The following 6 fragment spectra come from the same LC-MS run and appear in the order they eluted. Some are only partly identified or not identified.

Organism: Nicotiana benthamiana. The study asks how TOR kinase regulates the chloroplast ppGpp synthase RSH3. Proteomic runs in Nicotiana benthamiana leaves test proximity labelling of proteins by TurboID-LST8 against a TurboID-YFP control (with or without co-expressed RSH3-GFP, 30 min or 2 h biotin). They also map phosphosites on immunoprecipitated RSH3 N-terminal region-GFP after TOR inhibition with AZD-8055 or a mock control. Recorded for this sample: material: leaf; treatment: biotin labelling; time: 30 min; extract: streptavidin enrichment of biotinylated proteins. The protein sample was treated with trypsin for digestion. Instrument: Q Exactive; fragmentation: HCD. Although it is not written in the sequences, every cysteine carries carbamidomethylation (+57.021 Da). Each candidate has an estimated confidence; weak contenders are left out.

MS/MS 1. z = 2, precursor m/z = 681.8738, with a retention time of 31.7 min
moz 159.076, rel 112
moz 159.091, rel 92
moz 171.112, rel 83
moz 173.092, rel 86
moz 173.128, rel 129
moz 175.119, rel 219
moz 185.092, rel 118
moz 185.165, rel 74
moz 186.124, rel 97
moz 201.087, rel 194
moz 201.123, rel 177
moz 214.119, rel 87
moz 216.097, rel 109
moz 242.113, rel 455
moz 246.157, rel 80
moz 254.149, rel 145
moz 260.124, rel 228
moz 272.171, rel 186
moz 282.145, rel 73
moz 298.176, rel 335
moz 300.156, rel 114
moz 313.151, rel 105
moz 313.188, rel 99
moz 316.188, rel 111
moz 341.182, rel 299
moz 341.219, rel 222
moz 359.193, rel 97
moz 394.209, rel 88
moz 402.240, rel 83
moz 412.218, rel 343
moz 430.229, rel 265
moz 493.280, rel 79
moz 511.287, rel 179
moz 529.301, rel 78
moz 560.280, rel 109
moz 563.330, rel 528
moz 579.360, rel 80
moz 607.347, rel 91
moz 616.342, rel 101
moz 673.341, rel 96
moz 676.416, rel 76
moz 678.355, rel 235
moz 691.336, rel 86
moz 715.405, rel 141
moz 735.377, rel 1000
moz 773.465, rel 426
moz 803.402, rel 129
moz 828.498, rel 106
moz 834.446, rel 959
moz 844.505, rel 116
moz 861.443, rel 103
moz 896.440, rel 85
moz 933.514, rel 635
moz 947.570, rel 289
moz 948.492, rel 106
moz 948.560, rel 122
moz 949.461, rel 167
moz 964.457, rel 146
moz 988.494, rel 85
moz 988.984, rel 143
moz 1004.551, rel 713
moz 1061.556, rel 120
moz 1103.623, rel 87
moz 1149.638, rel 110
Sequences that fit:
1. SATVAVVGN[+0.9840]GFIAR 99%
Peak annotations:
moz 159.076, rel 112, assignment b2
moz 159.091, rel 92, assignment none
moz 171.112, rel 83, assignment int. VA
moz 173.092, rel 86, assignment int. AT
moz 173.128, rel 129, assignment int. TV-28
moz 175.119, rel 219, assignment y1
moz 185.092, rel 118, assignment none
moz 185.165, rel 74, assignment none
moz 186.124, rel 97, assignment none
moz 201.087, rel 194, assignment none
moz 201.123, rel 177, assignment int. TV
moz 214.119, rel 87, assignment none
moz 216.097, rel 109, assignment none
moz 242.113, rel 455, assignment b3-18
moz 246.157, rel 80, assignment y2
moz 254.149, rel 145, assignment none
moz 260.124, rel 228, assignment b3
moz 272.171, rel 186, assignment none
moz 282.145, rel 73, assignment none
moz 298.176, rel 335, assignment none
moz 300.156, rel 114, assignment none
moz 313.151, rel 105, assignment none
moz 313.188, rel 99, assignment none
moz 316.188, rel 111, assignment none
moz 341.182, rel 299, assignment b4-18
moz 341.219, rel 222, assignment none
moz 359.193, rel 97, assignment b4
moz 394.209, rel 88, assignment none
moz 402.240, rel 83, assignment none
moz 412.218, rel 343, assignment b5-18
moz 430.229, rel 265, assignment b5
moz 493.280, rel 79, assignment none
moz 511.287, rel 179, assignment b6-18
moz 529.301, rel 78, assignment b6
moz 560.280, rel 109, assignment none
moz 563.330, rel 528, assignment y5
moz 579.360, rel 80, assignment none
moz 607.347, rel 91, assignment none
moz 616.342, rel 101, assignment none
moz 673.341, rel 96, assignment none
moz 676.416, rel 76, assignment none
moz 678.355, rel 235, assignment y6
moz 691.336, rel 86, assignment none
moz 715.405, rel 141, assignment none
moz 735.377, rel 1000, assignment y7
moz 773.465, rel 426, assignment none
moz 803.402, rel 129, assignment none
moz 828.498, rel 106, assignment none
moz 834.446, rel 959, assignment y8
moz 844.505, rel 116, assignment none
moz 861.443, rel 103, assignment none
moz 896.440, rel 85, assignment none
moz 933.514, rel 635, assignment y9
moz 947.570, rel 289, assignment none
moz 948.492, rel 106, assignment none
moz 948.560, rel 122, assignment none
moz 949.461, rel 167, assignment none
moz 964.457, rel 146, assignment none
moz 988.494, rel 85, assignment none
moz 988.984, rel 143, assignment none
moz 1004.551, rel 713, assignment y10
moz 1061.556, rel 120, assignment none
moz 1103.623, rel 87, assignment y11
moz 1149.638, rel 110, assignment none

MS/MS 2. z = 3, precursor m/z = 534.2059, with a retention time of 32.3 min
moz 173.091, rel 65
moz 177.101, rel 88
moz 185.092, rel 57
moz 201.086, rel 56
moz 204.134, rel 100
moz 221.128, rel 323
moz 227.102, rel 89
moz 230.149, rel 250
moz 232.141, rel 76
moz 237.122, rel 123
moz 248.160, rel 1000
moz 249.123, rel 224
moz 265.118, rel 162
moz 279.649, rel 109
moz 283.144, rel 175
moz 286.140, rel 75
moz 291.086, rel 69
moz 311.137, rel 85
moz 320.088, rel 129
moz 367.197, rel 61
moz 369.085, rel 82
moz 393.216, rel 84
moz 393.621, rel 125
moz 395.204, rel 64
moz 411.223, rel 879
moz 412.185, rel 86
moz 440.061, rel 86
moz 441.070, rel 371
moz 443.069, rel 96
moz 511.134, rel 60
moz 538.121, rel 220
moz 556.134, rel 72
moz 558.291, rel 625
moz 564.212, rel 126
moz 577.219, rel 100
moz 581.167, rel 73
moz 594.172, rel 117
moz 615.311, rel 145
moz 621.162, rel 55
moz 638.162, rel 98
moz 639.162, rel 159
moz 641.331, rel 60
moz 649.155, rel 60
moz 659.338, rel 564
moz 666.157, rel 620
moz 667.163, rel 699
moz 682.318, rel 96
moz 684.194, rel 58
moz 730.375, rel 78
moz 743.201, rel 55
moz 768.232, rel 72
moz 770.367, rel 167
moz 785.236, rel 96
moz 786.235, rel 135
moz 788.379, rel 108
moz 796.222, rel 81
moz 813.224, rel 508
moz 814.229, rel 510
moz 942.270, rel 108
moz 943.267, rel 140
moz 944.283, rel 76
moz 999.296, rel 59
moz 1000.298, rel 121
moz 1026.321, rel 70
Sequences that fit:
1. AAEDPEFETFYTK, carrying an iron(III) ion in place of three protons (+52.911 Da) at an undetermined site 90%
Peak annotations:
moz 173.091, rel 65, assignment int. AE-28
moz 177.101, rel 88, assignment none
moz 185.092, rel 57, assignment none
moz 201.086, rel 56, assignment int. AE
moz 204.134, rel 100, assignment none
moz 221.128, rel 323, assignment int. TF-28
moz 227.102, rel 89, assignment int. PE
moz 230.149, rel 250, assignment y2-18
moz 232.141, rel 76, assignment none
moz 237.122, rel 123, assignment int. YT-28
moz 248.160, rel 1000, assignment y2
moz 249.123, rel 224, assignment int. TF
moz 265.118, rel 162, assignment int. YT
moz 279.649, rel 109, assignment y4^2+
moz 283.144, rel 175, assignment int. FY-28
moz 286.140, rel 75, assignment none
moz 291.086, rel 69, assignment none
moz 311.137, rel 85, assignment int. FY
moz 320.088, rel 129, assignment none
moz 367.197, rel 61, assignment none
moz 369.085, rel 82, assignment none
moz 393.216, rel 84, assignment y3-18
moz 393.621, rel 125, assignment none
moz 395.204, rel 64, assignment none
moz 411.223, rel 879, assignment y3
moz 412.185, rel 86, assignment int. TFY
moz 440.061, rel 86, assignment b4
moz 441.070, rel 371, assignment none
moz 443.069, rel 96, assignment none
moz 511.134, rel 60, assignment none
moz 538.121, rel 220, assignment none
moz 556.134, rel 72, assignment none
moz 558.291, rel 625, assignment y4
moz 564.212, rel 126, assignment none
moz 577.219, rel 100, assignment none
moz 581.167, rel 73, assignment none
moz 594.172, rel 117, assignment none
moz 615.311, rel 145, assignment none
moz 621.162, rel 55, assignment none
moz 638.162, rel 98, assignment a6
moz 639.162, rel 159, assignment none
moz 641.331, rel 60, assignment y5-18
moz 649.155, rel 60, assignment none
moz 659.338, rel 564, assignment y5
moz 666.157, rel 620, assignment b6
moz 667.163, rel 699, assignment none
moz 682.318, rel 96, assignment none
moz 684.194, rel 58, assignment none
moz 730.375, rel 78, assignment none
moz 743.201, rel 55, assignment none
moz 768.232, rel 72, assignment none
moz 770.367, rel 167, assignment y6-18
moz 785.236, rel 96, assignment none
moz 786.235, rel 135, assignment none
moz 788.379, rel 108, assignment y6
moz 796.222, rel 81, assignment none
moz 813.224, rel 508, assignment b7
moz 814.229, rel 510, assignment b7 13C
moz 942.270, rel 108, assignment b8
moz 943.267, rel 140, assignment none
moz 944.283, rel 76, assignment none
moz 999.296, rel 59, assignment none
moz 1000.298, rel 121, assignment none
moz 1026.321, rel 70, assignment none

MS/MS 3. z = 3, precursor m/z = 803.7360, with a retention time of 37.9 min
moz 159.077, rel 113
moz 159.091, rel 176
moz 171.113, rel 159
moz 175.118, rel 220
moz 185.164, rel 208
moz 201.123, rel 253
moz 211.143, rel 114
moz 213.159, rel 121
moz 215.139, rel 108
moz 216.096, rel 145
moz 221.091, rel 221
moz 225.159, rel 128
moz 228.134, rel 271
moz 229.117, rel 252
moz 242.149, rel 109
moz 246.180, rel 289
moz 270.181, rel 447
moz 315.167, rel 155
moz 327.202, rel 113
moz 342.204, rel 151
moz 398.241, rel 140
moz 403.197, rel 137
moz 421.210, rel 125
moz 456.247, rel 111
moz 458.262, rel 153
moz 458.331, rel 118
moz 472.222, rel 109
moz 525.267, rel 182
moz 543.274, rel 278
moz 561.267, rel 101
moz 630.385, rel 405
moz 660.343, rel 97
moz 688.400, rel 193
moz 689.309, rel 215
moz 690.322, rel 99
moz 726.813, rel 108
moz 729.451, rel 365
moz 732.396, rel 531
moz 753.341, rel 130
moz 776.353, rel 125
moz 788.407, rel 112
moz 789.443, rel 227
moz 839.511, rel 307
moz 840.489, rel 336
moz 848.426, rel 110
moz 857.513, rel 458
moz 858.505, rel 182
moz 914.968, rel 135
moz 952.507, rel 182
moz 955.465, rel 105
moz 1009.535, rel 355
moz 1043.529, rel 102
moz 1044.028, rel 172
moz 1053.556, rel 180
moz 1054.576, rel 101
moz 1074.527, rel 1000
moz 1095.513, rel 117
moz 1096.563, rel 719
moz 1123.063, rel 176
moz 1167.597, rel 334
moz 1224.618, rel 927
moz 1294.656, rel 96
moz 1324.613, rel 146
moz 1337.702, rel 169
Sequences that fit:
1. YGTGSISGHFSQDNVQVGDLVVK via the M+2 peak 90%
Peak annotations:
moz 159.077, rel 113, assignment none
moz 159.091, rel 176, assignment none
moz 171.113, rel 159, assignment none
moz 175.118, rel 220, assignment none
moz 185.164, rel 208, assignment none
moz 201.123, rel 253, assignment none
moz 211.143, rel 114, assignment none
moz 213.159, rel 121, assignment none
moz 215.139, rel 108, assignment none
moz 216.096, rel 145, assignment none
moz 221.091, rel 221, assignment b2
moz 225.159, rel 128, assignment none
moz 228.134, rel 271, assignment none
moz 229.117, rel 252, assignment none
moz 242.149, rel 109, assignment none
moz 246.180, rel 289, assignment y2
moz 270.181, rel 447, assignment none
moz 315.167, rel 155, assignment none
moz 327.202, rel 113, assignment none
moz 342.204, rel 151, assignment none
moz 398.241, rel 140, assignment none
moz 403.197, rel 137, assignment none
moz 421.210, rel 125, assignment none
moz 456.247, rel 111, assignment none
moz 458.262, rel 153, assignment none
moz 458.331, rel 118, assignment y4
moz 472.222, rel 109, assignment none
moz 525.267, rel 182, assignment none
moz 543.274, rel 278, assignment none
moz 561.267, rel 101, assignment b6-18
moz 630.385, rel 405, assignment y6
moz 660.343, rel 97, assignment none
moz 688.400, rel 193, assignment none
moz 689.309, rel 215, assignment none
moz 690.322, rel 99, assignment none
moz 726.813, rel 108, assignment none
moz 729.451, rel 365, assignment y7
moz 732.396, rel 531, assignment none
moz 753.341, rel 130, assignment none
moz 776.353, rel 125, assignment none
moz 788.407, rel 112, assignment none
moz 789.443, rel 227, assignment none
moz 839.511, rel 307, assignment y8-18
moz 840.489, rel 336, assignment y8-17
moz 848.426, rel 110, assignment none
moz 857.513, rel 458, assignment y8
moz 858.505, rel 182, assignment none
moz 914.968, rel 135, assignment y17^2+
moz 952.507, rel 182, assignment none
moz 955.465, rel 105, assignment none
moz 1009.535, rel 355, assignment none
moz 1043.529, rel 102, assignment y20^2+
moz 1044.028, rel 172, assignment y20^2+ 13C
moz 1053.556, rel 180, assignment none
moz 1054.576, rel 101, assignment none
moz 1074.527, rel 1000, assignment none
moz 1095.513, rel 117, assignment none
moz 1096.563, rel 719, assignment none
moz 1123.063, rel 176, assignment none
moz 1167.597, rel 334, assignment none
moz 1224.618, rel 927, assignment none
moz 1294.656, rel 96, assignment none
moz 1324.613, rel 146, assignment none
moz 1337.702, rel 169, assignment none

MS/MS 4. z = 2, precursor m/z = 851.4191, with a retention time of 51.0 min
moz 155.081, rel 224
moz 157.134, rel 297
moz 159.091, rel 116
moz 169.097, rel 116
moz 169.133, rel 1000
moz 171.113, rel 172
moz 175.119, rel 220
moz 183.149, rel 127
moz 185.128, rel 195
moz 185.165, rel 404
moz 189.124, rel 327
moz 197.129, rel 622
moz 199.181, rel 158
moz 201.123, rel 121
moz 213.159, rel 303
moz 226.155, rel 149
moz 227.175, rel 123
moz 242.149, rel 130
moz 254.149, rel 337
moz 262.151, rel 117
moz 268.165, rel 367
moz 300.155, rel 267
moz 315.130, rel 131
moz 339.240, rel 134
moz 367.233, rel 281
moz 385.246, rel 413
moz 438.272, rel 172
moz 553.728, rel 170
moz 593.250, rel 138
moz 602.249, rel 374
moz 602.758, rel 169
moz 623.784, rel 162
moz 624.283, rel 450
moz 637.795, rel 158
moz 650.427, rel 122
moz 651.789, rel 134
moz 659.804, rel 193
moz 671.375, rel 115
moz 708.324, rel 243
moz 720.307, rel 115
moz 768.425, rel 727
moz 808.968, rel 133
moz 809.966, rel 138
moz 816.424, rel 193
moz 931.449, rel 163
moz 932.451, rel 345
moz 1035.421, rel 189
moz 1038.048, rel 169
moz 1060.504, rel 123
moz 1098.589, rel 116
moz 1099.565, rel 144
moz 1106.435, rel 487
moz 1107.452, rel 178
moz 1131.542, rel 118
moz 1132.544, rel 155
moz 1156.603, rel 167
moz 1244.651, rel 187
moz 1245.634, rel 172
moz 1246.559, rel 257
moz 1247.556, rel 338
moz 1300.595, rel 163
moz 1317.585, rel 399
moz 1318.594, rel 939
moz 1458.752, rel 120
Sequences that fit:
1. VLPGVIALDEADAPVAV, carrying an iron(III) ion in place of three protons (+52.911 Da) at an undetermined site 90%
Peak annotations:
moz 155.081, rel 224, assignment none
moz 157.134, rel 297, assignment none
moz 159.091, rel 116, assignment none
moz 169.097, rel 116, assignment none
moz 169.133, rel 1000, assignment none
moz 171.113, rel 172, assignment y2-18
moz 175.119, rel 220, assignment none
moz 183.149, rel 127, assignment none
moz 185.128, rel 195, assignment none
moz 185.165, rel 404, assignment a2
moz 189.124, rel 327, assignment y2
moz 197.129, rel 622, assignment none
moz 199.181, rel 158, assignment none
moz 201.123, rel 121, assignment none
moz 213.159, rel 303, assignment b2
moz 226.155, rel 149, assignment none
moz 227.175, rel 123, assignment none
moz 242.149, rel 130, assignment none
moz 254.149, rel 337, assignment none
moz 262.151, rel 117, assignment none
moz 268.165, rel 367, assignment none
moz 300.155, rel 267, assignment none
moz 315.130, rel 131, assignment none
moz 339.240, rel 134, assignment a4
moz 367.233, rel 281, assignment b4
moz 385.246, rel 413, assignment y4
moz 438.272, rel 172, assignment none
moz 553.728, rel 170, assignment none
moz 593.250, rel 138, assignment none
moz 602.249, rel 374, assignment none
moz 602.758, rel 169, assignment none
moz 623.784, rel 162, assignment none
moz 624.283, rel 450, assignment none
moz 637.795, rel 158, assignment none
moz 650.427, rel 122, assignment b7
moz 651.789, rel 134, assignment none
moz 659.804, rel 193, assignment none
moz 671.375, rel 115, assignment none
moz 708.324, rel 243, assignment none
moz 720.307, rel 115, assignment none
moz 768.425, rel 727, assignment none
moz 808.968, rel 133, assignment none
moz 809.966, rel 138, assignment none
moz 816.424, rel 193, assignment none
moz 931.449, rel 163, assignment b9
moz 932.451, rel 345, assignment none
moz 1035.421, rel 189, assignment none
moz 1038.048, rel 169, assignment none
moz 1060.504, rel 123, assignment b10
moz 1098.589, rel 116, assignment none
moz 1099.565, rel 144, assignment none
moz 1106.435, rel 487, assignment none
moz 1107.452, rel 178, assignment none
moz 1131.542, rel 118, assignment b11
moz 1132.544, rel 155, assignment b11 13C
moz 1156.603, rel 167, assignment none
moz 1244.651, rel 187, assignment none
moz 1245.634, rel 172, assignment none
moz 1246.559, rel 257, assignment b12
moz 1247.556, rel 338, assignment b12 13C
moz 1300.595, rel 163, assignment none
moz 1317.585, rel 399, assignment b13
moz 1318.594, rel 939, assignment none
moz 1458.752, rel 120, assignment none

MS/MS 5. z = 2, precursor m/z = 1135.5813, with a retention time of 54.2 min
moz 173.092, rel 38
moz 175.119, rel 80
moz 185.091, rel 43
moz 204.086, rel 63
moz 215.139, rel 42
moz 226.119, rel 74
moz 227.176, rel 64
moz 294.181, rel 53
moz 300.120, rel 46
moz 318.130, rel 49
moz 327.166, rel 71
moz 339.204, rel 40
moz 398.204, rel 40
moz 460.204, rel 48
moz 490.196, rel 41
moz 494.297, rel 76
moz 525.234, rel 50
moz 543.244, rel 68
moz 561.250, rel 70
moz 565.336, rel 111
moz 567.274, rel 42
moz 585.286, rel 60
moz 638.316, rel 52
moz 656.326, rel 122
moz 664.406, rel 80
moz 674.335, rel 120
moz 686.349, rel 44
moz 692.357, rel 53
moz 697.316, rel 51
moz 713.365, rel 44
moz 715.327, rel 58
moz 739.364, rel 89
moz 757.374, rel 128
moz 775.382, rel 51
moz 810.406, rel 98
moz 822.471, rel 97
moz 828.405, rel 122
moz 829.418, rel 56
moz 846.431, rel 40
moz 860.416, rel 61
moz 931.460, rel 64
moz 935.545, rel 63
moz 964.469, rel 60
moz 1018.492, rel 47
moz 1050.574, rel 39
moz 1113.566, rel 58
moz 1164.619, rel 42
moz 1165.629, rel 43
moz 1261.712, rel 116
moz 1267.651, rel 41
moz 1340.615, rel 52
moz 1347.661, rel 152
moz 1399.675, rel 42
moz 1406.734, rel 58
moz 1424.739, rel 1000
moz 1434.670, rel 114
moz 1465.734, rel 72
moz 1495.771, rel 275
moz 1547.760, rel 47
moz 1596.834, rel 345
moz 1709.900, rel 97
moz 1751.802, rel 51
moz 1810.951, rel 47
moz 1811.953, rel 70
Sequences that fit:
1. AATTDTLTAPYNDISAVASLFK 75%
Peak annotations:
moz 173.092, rel 38, assignment int. AT
moz 175.119, rel 80, assignment none
moz 185.091, rel 43, assignment none
moz 204.086, rel 63, assignment none
moz 215.139, rel 42, assignment int. TL
moz 226.119, rel 74, assignment b3-18
moz 227.176, rel 64, assignment none
moz 294.181, rel 53, assignment y2
moz 300.120, rel 46, assignment int. TTD-18
moz 318.130, rel 49, assignment int. TTD
moz 327.166, rel 71, assignment b4-18
moz 339.204, rel 40, assignment none
moz 398.204, rel 40, assignment none
moz 460.204, rel 48, assignment b5
moz 490.196, rel 41, assignment int. PYND
moz 494.297, rel 76, assignment y4
moz 525.234, rel 50, assignment none
moz 543.244, rel 68, assignment b6-18
moz 561.250, rel 70, assignment b6
moz 565.336, rel 111, assignment y5
moz 567.274, rel 42, assignment none
moz 585.286, rel 60, assignment none
moz 638.316, rel 52, assignment none
moz 656.326, rel 122, assignment b7-18
moz 664.406, rel 80, assignment y6
moz 674.335, rel 120, assignment b7
moz 686.349, rel 44, assignment none
moz 692.357, rel 53, assignment none
moz 697.316, rel 51, assignment none
moz 713.365, rel 44, assignment none
moz 715.327, rel 58, assignment none
moz 739.364, rel 89, assignment none
moz 757.374, rel 128, assignment b8-18
moz 775.382, rel 51, assignment b8
moz 810.406, rel 98, assignment none
moz 822.471, rel 97, assignment y8
moz 828.405, rel 122, assignment b9-18
moz 829.418, rel 56, assignment none
moz 846.431, rel 40, assignment b9
moz 860.416, rel 61, assignment none
moz 931.460, rel 64, assignment none
moz 935.545, rel 63, assignment y9
moz 964.469, rel 60, assignment none
moz 1018.492, rel 47, assignment none
moz 1050.574, rel 39, assignment y10
moz 1113.566, rel 58, assignment none
moz 1164.619, rel 42, assignment y11
moz 1165.629, rel 43, assignment y11 13C
moz 1261.712, rel 116, assignment none
moz 1267.651, rel 41, assignment none
moz 1340.615, rel 52, assignment none
moz 1347.661, rel 152, assignment none
moz 1399.675, rel 42, assignment none
moz 1406.734, rel 58, assignment y13-18
moz 1424.739, rel 1000, assignment y13
moz 1434.670, rel 114, assignment none
moz 1465.734, rel 72, assignment none
moz 1495.771, rel 275, assignment y14
moz 1547.760, rel 47, assignment none
moz 1596.834, rel 345, assignment y15
moz 1709.900, rel 97, assignment y16
moz 1751.802, rel 51, assignment none
moz 1810.951, rel 47, assignment y17
moz 1811.953, rel 70, assignment y17 13C

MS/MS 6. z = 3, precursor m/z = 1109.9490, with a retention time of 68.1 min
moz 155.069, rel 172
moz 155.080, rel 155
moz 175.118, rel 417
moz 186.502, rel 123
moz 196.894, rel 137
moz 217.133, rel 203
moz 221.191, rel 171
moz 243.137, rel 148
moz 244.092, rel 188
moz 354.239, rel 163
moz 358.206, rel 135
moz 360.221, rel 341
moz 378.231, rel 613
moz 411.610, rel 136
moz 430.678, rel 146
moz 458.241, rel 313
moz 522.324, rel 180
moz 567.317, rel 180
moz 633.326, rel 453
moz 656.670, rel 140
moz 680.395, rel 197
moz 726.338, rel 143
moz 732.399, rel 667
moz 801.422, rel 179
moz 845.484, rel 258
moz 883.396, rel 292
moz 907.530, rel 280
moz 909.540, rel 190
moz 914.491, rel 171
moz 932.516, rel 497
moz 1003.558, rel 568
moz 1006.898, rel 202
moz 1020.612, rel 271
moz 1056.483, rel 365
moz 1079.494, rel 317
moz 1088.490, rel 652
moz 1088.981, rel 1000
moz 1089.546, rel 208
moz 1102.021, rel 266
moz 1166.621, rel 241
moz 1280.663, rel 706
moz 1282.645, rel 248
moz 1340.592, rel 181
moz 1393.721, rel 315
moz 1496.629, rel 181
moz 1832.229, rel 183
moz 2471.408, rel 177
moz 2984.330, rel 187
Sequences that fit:
1. IEGPIAVVQLLETPFVNLINYASLVTTNAAR via the M+1 peak 80%
2. IEGPIAVVQLLETPFVN[+0.9840]LINYASLVTTNAAR 10%
Peak annotations, assuming the first:
moz 155.069, rel 172, assignment none
moz 155.080, rel 155, assignment int. GP
moz 175.118, rel 417, assignment y1
moz 186.502, rel 123, assignment none
moz 196.894, rel 137, assignment none
moz 217.133, rel 203, assignment none
moz 221.191, rel 171, assignment none
moz 243.137, rel 148, assignment b2
moz 244.092, rel 188, assignment none
moz 354.239, rel 163, assignment none
moz 358.206, rel 135, assignment none
moz 360.221, rel 341, assignment none
moz 378.231, rel 613, assignment none
moz 411.610, rel 136, assignment none
moz 430.678, rel 146, assignment none
moz 458.241, rel 313, assignment y9-17^2+
moz 522.324, rel 180, assignment none
moz 567.317, rel 180, assignment none
moz 633.326, rel 453, assignment y6
moz 656.670, rel 140, assignment none
moz 680.395, rel 197, assignment b7
moz 726.338, rel 143, assignment none
moz 732.399, rel 667, assignment y7
moz 801.422, rel 179, assignment none
moz 845.484, rel 258, assignment y8
moz 883.396, rel 292, assignment none
moz 907.530, rel 280, assignment b9
moz 909.540, rel 190, assignment none
moz 914.491, rel 171, assignment y9-18
moz 932.516, rel 497, assignment y9
moz 1003.558, rel 568, assignment y10
moz 1006.898, rel 202, assignment none
moz 1020.612, rel 271, assignment b10
moz 1056.483, rel 365, assignment none
moz 1079.494, rel 317, assignment none
moz 1088.490, rel 652, assignment none
moz 1088.981, rel 1000, assignment none
moz 1089.546, rel 208, assignment none
moz 1102.021, rel 266, assignment none
moz 1166.621, rel 241, assignment y11
moz 1280.663, rel 706, assignment y12
moz 1282.645, rel 248, assignment none
moz 1340.592, rel 181, assignment none
moz 1393.721, rel 315, assignment y13
moz 1496.629, rel 181, assignment none
moz 1832.229, rel 183, assignment none
moz 2471.408, rel 177, assignment none
moz 2984.330, rel 187, assignment none